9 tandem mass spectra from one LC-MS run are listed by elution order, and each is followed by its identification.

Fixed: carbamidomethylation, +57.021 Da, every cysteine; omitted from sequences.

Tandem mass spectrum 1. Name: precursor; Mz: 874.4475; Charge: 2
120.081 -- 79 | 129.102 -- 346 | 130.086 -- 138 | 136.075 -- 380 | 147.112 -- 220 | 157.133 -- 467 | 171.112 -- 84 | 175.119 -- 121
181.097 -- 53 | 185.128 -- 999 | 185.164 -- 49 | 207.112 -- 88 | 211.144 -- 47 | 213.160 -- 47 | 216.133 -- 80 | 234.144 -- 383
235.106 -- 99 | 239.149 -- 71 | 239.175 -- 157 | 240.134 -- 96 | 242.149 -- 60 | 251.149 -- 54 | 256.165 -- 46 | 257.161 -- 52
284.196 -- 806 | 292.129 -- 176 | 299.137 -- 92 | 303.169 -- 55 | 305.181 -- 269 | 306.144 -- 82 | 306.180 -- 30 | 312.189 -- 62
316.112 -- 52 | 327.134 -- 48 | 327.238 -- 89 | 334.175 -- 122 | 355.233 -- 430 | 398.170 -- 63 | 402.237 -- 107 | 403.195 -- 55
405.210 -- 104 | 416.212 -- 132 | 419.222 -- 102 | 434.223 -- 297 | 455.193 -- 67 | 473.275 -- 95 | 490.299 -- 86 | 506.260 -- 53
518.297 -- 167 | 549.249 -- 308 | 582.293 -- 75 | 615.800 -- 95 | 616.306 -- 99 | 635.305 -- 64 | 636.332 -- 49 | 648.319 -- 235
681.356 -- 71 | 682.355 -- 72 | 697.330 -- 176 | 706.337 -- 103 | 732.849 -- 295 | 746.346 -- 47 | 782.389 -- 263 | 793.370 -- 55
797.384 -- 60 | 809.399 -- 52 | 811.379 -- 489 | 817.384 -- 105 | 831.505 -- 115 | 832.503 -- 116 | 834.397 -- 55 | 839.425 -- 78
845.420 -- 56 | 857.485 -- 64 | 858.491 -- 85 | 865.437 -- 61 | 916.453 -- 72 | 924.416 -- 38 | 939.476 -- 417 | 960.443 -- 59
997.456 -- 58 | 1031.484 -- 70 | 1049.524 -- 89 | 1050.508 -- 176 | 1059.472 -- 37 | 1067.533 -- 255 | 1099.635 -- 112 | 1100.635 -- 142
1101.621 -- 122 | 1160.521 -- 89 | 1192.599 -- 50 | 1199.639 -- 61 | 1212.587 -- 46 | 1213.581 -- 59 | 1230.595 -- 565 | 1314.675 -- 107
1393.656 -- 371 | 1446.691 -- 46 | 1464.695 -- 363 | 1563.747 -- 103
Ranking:
1. ALVAYYQKYVDEASK (prob. 99%)
Calculated monoisotopic mass: 1746.8829 Da; Mass error: -1.4 ppm
What each peak is:
y1-H2O+	129.102
y1-NH3+	130.086
Imm-Y	136.075
y1+	147.112
a2+	157.133
int(VA)	171.112
b2+	185.128
int(LV-CO)	185.164
int(AY-CO)	207.112
int(LV)	213.160
y2-H2O+	216.133
y2+	234.144
int(AY)	235.106
int(QK)	257.161
b3+	284.196
int(YQ)	292.129
int(YY-CO)	299.137
y3+	305.181
int(DEA)	316.112
int(YY)	327.134
a4+	327.238
int(VAY)	334.175
b4+	355.233
int(AYY)	398.170
y4-H2O+	416.212
y4+	434.223
int(YYQ)	455.193
a5+	490.299
int(KYVD)	506.260
b5+	518.297
y5+	549.249
y10++	615.800
y10++ 13C	616.306
y6+	648.319
b6+	681.356
y11++	697.330
y12++	732.849
y13++	782.389
y7-H2O+	793.370
y7+	811.379
prec-H2O++	865.437
y8+	939.476
y9-H2O+	1049.524
y9-NH3+	1050.508
y9+	1067.533
b10+	1199.639
y10-H2O+	1212.587
y10-H2O+ 13C	1213.581
y10+	1230.595
b11+	1314.675
y11+	1393.656
y12-H2O+	1446.691
y12+	1464.695

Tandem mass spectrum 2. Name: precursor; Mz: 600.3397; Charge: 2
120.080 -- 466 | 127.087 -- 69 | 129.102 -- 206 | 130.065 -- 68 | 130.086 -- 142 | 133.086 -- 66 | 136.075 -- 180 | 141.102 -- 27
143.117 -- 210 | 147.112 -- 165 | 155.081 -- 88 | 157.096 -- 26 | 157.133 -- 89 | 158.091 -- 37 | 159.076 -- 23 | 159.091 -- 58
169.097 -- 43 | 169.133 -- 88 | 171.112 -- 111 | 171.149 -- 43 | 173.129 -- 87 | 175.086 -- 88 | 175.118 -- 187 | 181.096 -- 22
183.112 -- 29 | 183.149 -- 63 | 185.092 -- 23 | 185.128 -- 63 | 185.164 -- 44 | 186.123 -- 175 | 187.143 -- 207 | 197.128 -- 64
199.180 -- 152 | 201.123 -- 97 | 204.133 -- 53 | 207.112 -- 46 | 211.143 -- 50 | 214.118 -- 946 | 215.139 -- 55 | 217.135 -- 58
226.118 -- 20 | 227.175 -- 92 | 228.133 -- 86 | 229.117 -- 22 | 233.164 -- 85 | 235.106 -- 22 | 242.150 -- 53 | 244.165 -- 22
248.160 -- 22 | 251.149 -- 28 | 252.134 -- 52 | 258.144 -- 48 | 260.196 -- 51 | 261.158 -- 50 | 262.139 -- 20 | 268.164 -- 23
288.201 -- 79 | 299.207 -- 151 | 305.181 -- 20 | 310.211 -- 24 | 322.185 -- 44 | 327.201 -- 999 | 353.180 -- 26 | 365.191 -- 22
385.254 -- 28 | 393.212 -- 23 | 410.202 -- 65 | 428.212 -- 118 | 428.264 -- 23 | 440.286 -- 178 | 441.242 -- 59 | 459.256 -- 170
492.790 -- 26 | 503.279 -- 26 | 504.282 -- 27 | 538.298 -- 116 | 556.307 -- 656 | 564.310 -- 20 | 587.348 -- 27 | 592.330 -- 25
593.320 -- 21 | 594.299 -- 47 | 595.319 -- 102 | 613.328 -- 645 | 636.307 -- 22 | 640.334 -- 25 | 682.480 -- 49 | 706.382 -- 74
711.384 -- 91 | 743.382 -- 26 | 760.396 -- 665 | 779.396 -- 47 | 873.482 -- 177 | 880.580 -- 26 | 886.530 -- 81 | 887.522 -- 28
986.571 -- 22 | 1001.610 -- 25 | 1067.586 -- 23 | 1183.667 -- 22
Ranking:
1. [+43.0058]-GILLFGPPGTGK (prob. 99%)
Calculated monoisotopic mass: 1198.6710 Da; Mass error: -5.1 ppm
What each peak is:
Imm-F	120.080
int(GP-CO)	127.087
y1-H2O+	129.102
y1-NH3+	130.086
y1+	147.112
int(GP)	155.081
int(GT)	159.076
a2+	186.123
int(IL-CO)	199.180
y2+	204.133
b2+	214.118
int(IL)	227.175
int(LF-CO)	233.164
int(GPP)	252.134
int(LF)	261.158
a3+	299.207
y3+	305.181
b3+	327.201
int(PPGT)	353.180
int(PPGTG)	410.202
b4+	440.286
y5-H2O+	441.242
y5+	459.256
y6-H2O+	538.298
y6+	556.307
b5+	587.348
y7-H2O+	595.319
y7+	613.328
y8+	760.396
y9+	873.482
y10+	986.571

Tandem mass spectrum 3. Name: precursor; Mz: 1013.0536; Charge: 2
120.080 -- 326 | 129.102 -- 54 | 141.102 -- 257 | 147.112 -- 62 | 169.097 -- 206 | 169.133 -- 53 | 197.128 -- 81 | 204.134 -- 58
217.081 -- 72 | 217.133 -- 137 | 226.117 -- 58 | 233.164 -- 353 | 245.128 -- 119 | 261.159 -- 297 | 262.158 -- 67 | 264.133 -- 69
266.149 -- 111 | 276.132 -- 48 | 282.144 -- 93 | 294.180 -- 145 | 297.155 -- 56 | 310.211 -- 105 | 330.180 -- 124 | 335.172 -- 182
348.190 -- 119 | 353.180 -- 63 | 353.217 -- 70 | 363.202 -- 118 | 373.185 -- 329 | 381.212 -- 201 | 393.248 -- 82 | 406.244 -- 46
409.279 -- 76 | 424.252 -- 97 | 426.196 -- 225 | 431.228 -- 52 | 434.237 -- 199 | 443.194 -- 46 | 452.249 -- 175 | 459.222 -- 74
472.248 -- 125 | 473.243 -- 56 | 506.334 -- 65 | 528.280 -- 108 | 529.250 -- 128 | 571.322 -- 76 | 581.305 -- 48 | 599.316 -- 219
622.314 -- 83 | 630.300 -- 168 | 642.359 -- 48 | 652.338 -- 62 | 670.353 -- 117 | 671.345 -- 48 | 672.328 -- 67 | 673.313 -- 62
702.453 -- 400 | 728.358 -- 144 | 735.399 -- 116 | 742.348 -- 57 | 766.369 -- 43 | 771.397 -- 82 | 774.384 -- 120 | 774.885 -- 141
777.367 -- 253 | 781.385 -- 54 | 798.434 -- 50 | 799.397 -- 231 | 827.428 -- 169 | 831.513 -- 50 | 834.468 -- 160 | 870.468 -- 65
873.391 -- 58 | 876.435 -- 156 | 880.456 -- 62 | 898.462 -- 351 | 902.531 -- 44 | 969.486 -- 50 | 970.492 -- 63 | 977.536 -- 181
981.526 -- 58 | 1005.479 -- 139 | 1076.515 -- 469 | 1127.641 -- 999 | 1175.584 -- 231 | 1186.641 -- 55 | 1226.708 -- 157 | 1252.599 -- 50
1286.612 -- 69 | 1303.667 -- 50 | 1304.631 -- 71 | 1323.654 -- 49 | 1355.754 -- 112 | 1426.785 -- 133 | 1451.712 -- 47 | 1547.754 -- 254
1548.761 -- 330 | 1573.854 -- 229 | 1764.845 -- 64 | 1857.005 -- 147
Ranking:
1. APPSVFAEVPQAQ[+0.9840]PVLVFK (prob. 95%)
Calculated monoisotopic mass: 2024.0983 Da; Mass error: -2.8 ppm
What each peak is:
Imm-F	120.080
y1-H2O+	129.102
a2+	141.102
y1+	147.112
b2+	169.097
int(VP-CO)	169.133
int(VP)	197.128
int(PQ)	226.117
int(PPS-H2O)	264.133
b3+	266.149
int(PPS)	282.144
y2+	294.180
int(PQA)	297.155
int(PVL)	310.211
b4-H2O+	335.172
b4+	353.180
int(PPSV)	381.212
y3+	393.248
int(PVLV)	409.279
a5+	424.252
int(PQAQ[+0.9840])	426.196
int(PSVF)	431.228
b5-H2O+	434.237
b5+	452.249
y4+	506.334
int(PPSVF)	528.280
a6+	571.322
b6-H2O+	581.305
b6+	599.316
int(PQAQ[+0.9840]PV)	622.314
a7+	642.359
b7-H2O+	652.338
b7+	670.353
y6+	702.453
a8+	771.397
b8-H2O+	781.385
b8+	799.397
a9+	870.468
b9-H2O+	880.456
b9+	898.462
y8+	902.531
y18++	977.536
y10+	1127.641
y11+	1226.708
b13+	1323.654
y12+	1355.754
y13+	1426.785
y14+	1573.854
y17+	1857.005

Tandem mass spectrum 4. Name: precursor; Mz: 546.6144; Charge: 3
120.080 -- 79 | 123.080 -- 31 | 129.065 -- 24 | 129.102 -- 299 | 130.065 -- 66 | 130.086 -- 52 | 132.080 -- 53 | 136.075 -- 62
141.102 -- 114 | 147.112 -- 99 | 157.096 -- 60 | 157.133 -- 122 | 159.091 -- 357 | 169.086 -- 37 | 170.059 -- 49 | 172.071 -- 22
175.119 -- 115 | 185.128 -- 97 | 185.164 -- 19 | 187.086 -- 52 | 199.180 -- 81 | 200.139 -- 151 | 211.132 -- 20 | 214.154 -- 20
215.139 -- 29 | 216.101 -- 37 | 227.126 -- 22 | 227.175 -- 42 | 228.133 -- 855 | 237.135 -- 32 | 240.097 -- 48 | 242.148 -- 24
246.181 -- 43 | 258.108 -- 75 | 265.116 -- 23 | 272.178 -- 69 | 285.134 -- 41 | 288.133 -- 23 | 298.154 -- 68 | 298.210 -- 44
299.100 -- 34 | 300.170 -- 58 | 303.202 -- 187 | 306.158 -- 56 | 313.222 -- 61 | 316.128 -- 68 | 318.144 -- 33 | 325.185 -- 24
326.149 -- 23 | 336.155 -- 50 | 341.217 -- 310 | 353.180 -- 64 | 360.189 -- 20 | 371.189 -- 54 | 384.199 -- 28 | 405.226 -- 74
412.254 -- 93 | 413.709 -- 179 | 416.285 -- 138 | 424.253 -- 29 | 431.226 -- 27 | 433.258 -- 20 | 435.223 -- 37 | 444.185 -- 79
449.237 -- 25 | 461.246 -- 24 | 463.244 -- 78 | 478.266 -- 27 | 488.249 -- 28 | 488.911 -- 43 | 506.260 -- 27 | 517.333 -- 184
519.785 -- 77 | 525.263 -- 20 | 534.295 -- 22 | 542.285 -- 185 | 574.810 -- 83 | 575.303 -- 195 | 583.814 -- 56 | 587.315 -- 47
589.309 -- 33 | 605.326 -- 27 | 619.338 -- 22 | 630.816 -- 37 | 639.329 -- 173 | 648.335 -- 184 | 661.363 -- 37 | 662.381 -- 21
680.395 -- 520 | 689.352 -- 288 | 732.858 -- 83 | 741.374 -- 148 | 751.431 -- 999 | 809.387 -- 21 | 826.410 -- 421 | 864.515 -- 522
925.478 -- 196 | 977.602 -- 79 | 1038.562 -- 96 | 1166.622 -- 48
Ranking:
1. [+43.0058]-LWEQLVHFHVMR (prob. 99%)
Calculated monoisotopic mass: 1636.8297 Da; Mass error: -5.0 ppm
What each peak is:
Imm-F	120.080
a1+	129.102
b1+	157.096
Imm-W	159.091
y1+	175.119
y2+	306.158
int(QLV)	341.217
int(EQL-H2O)	353.180
int(EQL)	371.189
int(VHF)	384.199
y3+	405.226
y6++	413.709
int(WEQ)	444.185
y7++	463.244
y8++	519.785
y4-NH3+	525.263
y4+	542.285
y9-NH3++	575.303
y9++	583.814
y10-H2O++	639.329
y10++	648.335
y5+	689.352
y11-NH3++	732.858
y11++	741.374
y6-NH3+	809.387
y6+	826.410
y7+	925.478
y8+	1038.562
y9+	1166.622

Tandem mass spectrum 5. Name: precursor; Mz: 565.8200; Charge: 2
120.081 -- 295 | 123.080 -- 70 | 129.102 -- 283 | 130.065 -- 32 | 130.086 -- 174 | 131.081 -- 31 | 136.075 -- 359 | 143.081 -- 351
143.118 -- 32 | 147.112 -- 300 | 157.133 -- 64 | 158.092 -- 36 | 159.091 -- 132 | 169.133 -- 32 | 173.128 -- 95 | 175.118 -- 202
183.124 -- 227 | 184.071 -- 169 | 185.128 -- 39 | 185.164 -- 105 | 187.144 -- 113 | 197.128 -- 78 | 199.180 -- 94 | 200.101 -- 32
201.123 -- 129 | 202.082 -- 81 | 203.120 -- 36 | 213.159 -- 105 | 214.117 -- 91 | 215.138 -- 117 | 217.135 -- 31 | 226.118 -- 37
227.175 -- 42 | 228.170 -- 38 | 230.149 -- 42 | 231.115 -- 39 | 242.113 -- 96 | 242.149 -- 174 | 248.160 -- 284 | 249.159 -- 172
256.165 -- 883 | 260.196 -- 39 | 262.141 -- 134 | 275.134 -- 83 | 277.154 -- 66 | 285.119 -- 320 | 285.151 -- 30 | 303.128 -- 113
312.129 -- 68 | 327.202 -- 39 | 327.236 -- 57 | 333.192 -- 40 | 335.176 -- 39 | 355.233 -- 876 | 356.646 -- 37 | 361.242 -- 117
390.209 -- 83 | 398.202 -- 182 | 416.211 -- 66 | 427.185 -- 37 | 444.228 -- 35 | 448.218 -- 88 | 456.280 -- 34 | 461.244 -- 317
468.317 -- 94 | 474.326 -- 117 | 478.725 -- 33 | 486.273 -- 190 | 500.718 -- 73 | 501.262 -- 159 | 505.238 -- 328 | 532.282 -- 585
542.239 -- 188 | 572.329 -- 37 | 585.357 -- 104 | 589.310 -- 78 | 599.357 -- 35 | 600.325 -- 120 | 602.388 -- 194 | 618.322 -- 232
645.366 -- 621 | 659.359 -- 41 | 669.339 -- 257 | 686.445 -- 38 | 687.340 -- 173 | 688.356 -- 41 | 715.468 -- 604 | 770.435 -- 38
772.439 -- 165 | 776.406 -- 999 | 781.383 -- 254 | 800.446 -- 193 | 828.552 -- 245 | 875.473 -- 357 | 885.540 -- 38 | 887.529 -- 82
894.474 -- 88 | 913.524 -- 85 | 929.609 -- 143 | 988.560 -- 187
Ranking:
1. [+43.0058]-VLVMLAAQSR (prob. 99%)
Calculated monoisotopic mass: 1129.6278 Da; Mass error: -2.0 ppm
What each peak is:
b1+	143.081
y1-NH3+	158.092
y1+	175.118
a2+	228.170
b2+	256.165
a3+	327.236
b3+	355.233
y3+	390.209
y4+	461.244
b4+	486.273
y5+	532.282
b5+	599.357
y6+	645.366
y7+	776.406
y8+	875.473
y9+	988.560

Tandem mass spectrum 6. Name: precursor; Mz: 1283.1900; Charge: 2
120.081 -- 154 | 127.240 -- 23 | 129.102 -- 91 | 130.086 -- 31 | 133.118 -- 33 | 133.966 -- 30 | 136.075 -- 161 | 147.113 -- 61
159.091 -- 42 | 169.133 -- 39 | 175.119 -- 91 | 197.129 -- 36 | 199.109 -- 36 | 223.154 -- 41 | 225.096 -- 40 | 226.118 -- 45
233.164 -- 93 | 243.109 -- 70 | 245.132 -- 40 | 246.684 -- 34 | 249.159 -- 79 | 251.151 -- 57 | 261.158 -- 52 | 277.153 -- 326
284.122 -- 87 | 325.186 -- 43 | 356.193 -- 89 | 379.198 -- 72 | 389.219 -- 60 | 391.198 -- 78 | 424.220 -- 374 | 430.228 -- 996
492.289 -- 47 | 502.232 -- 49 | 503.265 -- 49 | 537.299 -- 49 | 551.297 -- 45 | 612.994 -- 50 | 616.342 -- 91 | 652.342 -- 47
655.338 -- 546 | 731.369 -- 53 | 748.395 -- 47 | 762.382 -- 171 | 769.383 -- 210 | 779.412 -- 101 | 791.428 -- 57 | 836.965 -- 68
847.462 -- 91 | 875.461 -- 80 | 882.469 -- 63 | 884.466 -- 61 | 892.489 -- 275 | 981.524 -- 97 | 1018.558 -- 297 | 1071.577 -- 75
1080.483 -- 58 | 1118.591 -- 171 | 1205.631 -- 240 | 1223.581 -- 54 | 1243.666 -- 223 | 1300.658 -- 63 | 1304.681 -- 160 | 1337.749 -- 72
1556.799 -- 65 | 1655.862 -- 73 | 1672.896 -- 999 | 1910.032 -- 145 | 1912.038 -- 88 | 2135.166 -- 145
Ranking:
1. YLFLQNLPSALVSHVLNPQPGEK isolated at M+1 (prob. 90%)
Calculated monoisotopic mass: 2563.3799 Da
What each peak is:
Imm-F	120.081
y1-H2O+	129.102
y1-NH3+	130.086
Imm-Y	136.075
y1+	147.113
int(SH)	225.096
int(PQ)	226.118
int(LF-CO)	233.164
int(QN)	243.109
a2+	249.159
int(LF)	261.158
b2+	277.153
int(PGE)	284.122
int(NLP)	325.186
int(LQN)	356.193
int(FLQ)	389.219
b3+	424.220
y4+	430.228
b4+	537.299
y6+	655.338
b6-NH3+	762.382
y7+	769.383
b6+	779.412
y16++	836.965
b7-NH3+	875.461
y8+	882.469
b7+	892.489
y9+	981.524
y10+	1118.591
y11+	1205.631
b11-NH3+	1243.666
y12+	1304.681
y16-NH3+	1655.862
y16+	1672.896
b17+	1910.032
b19+	2135.166

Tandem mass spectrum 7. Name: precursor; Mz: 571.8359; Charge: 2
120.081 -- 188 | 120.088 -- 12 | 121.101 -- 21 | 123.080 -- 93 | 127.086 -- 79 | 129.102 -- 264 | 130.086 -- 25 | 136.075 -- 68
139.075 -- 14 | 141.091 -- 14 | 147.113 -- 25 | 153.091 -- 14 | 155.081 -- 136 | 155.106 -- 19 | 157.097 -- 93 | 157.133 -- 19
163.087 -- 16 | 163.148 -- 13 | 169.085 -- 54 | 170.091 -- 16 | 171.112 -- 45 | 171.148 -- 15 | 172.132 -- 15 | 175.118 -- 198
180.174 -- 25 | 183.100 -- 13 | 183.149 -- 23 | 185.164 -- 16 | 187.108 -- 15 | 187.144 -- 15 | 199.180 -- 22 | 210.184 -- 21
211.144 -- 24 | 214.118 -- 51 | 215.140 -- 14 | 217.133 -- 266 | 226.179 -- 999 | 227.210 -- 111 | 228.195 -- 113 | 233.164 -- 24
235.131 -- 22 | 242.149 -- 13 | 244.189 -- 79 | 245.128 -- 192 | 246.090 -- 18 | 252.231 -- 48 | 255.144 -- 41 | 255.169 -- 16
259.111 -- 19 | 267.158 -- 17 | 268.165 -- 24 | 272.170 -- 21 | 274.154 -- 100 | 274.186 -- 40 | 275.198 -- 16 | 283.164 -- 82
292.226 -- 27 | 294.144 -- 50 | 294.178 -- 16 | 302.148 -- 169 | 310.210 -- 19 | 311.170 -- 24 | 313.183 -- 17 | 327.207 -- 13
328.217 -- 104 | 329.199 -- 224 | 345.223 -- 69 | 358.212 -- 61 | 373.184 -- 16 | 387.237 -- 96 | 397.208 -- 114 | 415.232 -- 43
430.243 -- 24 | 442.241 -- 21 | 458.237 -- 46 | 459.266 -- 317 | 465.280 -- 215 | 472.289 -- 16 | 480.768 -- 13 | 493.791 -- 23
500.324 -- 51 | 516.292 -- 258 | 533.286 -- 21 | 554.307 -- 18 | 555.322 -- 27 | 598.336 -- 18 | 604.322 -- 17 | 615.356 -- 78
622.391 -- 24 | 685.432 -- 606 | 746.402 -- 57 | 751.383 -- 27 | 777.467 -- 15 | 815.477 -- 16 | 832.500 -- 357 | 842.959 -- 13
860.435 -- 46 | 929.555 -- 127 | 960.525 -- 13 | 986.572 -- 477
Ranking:
1. [+43.0058]-LGPFLLNAVR (prob. 99%)
Calculated monoisotopic mass: 1141.6608 Da; Mass error: -3.1 ppm
What each peak is:
Imm-F	120.081
a1+	129.102
b1+	157.097
y1+	175.118
b2+	214.118
y2+	274.186
int(GPF)	302.148
b3+	311.170
y3+	345.223
int(PFL)	358.212
int(GPFL)	415.232
a4+	430.243
y4-NH3+	442.241
b4+	458.237
y4+	459.266
y8++	465.280
y9++	493.791
y5-NH3+	555.322
y6+	685.432
y7-NH3+	815.477
y7+	832.500
y8+	929.555
y9+	986.572

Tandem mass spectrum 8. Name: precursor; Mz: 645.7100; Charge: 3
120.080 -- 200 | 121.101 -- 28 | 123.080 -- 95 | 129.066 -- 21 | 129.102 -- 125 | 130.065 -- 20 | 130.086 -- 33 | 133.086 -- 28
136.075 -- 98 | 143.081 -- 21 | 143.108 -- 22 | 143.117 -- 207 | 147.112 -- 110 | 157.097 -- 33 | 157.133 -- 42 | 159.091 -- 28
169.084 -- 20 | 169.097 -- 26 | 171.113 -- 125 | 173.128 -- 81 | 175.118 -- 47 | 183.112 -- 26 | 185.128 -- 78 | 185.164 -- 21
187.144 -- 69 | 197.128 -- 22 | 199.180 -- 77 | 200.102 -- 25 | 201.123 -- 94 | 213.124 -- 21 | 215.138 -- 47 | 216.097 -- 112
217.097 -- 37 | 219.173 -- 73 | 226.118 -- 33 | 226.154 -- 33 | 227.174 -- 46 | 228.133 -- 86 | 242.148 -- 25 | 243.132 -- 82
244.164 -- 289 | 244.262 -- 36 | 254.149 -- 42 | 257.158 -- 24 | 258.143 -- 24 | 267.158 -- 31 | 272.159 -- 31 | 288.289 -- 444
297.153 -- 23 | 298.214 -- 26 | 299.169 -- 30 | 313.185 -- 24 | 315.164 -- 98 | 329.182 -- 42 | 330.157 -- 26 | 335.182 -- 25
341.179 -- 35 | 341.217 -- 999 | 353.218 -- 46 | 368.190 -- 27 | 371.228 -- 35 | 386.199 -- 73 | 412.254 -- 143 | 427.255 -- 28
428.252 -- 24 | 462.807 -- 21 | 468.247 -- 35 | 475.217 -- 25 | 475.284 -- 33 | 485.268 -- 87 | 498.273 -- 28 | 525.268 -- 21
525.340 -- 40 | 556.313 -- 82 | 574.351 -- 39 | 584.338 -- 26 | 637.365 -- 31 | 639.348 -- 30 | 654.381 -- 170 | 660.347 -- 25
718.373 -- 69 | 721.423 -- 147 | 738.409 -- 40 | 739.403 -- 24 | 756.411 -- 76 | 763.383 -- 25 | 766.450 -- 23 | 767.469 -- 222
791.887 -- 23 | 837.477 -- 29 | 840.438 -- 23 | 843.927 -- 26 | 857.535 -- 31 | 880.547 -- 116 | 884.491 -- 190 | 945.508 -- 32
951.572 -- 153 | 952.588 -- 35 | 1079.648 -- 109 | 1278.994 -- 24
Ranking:
1. GLSQVAVTVQALLELAPPK isolated at M+1 (prob. 90%)
Calculated monoisotopic mass: 1933.1248 Da
What each peak is:
y1-H2O+	129.102
y1-NH3+	130.086
a2+	143.117
y1+	147.112
int(AL-CO)	157.133
int(AP)	169.097
b2+	171.113
int(LS-CO)	173.128
int(LS-H2O)	183.112
int(AL)	185.128
int(LL-CO)	199.180
int(QA)	200.102
int(LS)	201.123
int(LE-CO)	215.138
int(SQ)	216.097
y2-H2O+	226.154
int(LL)	227.174
int(QV)	228.133
int(LE)	243.132
y2+	244.164
int(AVT-H2O)	254.149
b3+	258.143
int(AVT)	272.159
int(SQV-H2O)	297.153
int(ALL)	298.214
int(QVA)	299.169
int(QAL)	313.185
int(SQV)	315.164
int(LSQ)	329.182
y3+	341.217
b4-H2O+	368.190
int(VAVT)	371.228
b4+	386.199
y4+	412.254
int(ALLE)	427.255
int(LSQV)	428.252
b5-NH3+	468.247
b5+	485.268
y5+	525.340
b6+	556.313
b7-H2O+	637.365
y6+	654.381
b8-H2O+	738.409
b8-NH3+	739.403
b8+	756.411
y15-NH3++	766.450
y7+	767.469
b9-H2O+	837.477
y8+	880.547
y9+	951.572
y10+	1079.648

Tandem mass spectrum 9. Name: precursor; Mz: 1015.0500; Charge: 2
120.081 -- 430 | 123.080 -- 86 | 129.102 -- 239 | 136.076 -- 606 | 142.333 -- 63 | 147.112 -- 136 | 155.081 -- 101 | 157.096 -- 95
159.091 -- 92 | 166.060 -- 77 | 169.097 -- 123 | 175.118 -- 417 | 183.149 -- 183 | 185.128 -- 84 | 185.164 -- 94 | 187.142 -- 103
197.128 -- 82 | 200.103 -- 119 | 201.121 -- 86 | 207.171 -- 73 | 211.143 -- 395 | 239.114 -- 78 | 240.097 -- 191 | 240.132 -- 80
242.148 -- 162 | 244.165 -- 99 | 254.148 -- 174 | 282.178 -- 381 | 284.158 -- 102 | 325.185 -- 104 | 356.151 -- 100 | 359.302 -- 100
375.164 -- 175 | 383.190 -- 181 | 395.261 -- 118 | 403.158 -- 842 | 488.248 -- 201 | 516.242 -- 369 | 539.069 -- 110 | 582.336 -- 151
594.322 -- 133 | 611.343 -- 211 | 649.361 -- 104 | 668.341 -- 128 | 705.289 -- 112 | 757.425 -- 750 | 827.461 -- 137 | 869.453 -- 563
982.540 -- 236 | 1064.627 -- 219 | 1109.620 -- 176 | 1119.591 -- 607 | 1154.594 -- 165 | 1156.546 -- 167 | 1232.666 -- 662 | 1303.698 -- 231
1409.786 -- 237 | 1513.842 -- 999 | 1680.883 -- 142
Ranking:
1. [-17.0265]-QQYLPLALHLASEFFLR (prob. 99%)
Calculated monoisotopic mass: 2028.0833 Da; Mass error: +1.1 ppm
What each peak is:
Imm-F	120.081
Imm-Y	136.076
y1+	175.118
int(LP-CO)	183.149
int(LA)	185.128
int(LP)	211.143
b2+	240.097
int(PLA)	282.178
a3+	375.164
int(LPLA)	395.261
b3+	403.158
a4+	488.248
b4+	516.242
y4+	582.336
y13++	757.425
y7+	869.453
y8+	982.540
y9+	1119.591
y10+	1232.666
y11+	1303.698
y13+	1513.842

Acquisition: The sample was taken from Homo sapiens. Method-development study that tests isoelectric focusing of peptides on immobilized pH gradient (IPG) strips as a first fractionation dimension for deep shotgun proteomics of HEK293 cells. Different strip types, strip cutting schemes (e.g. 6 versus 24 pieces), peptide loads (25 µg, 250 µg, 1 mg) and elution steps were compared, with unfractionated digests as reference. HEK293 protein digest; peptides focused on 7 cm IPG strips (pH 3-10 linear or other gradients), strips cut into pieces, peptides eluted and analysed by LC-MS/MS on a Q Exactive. Recorded for this sample: run type: fraction series; strain: HEK293; material: cells; dose: 1 mg peptide; fraction: 04. The sample was digested using trypsin. MS2 fragmentation method: HCD.